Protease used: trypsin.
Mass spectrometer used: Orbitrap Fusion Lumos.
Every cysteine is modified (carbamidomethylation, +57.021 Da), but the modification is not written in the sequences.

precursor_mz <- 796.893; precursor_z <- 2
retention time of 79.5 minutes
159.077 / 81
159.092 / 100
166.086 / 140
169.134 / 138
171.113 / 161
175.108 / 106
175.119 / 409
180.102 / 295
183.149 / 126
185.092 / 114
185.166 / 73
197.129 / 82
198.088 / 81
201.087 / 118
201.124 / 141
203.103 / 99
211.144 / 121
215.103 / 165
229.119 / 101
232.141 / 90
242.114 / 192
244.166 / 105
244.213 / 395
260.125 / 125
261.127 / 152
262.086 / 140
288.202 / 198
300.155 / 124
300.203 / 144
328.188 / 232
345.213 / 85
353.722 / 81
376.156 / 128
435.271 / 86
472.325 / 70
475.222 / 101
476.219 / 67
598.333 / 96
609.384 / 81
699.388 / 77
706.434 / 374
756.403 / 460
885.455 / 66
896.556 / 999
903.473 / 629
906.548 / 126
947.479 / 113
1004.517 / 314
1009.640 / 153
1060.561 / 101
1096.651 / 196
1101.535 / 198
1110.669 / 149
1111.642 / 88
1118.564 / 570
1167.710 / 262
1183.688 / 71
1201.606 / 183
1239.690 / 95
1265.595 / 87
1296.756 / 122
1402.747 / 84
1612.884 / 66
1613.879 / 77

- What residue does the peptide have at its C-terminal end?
  Arginine, i.e. R.

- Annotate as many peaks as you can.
  175.12	y1
215.10	b2
288.20	y2
328.19	b3
376.16	DLM[Oxidation] internal
435.27	y3
475.22	b4
476.22	LM[Oxidation]NT internal
598.33	y4
699.39	y5
756.40	y6
885.46	y7-H2O
903.47	y7
1004.52	y8
1101.54	y9-NH3
1118.56	y9
1201.61	y10-CH4SO
1265.60	y10

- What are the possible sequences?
  VDLM[Oxidation]NTFGTYFLR
Reliability: very strong, 99%
Other candidates: n/a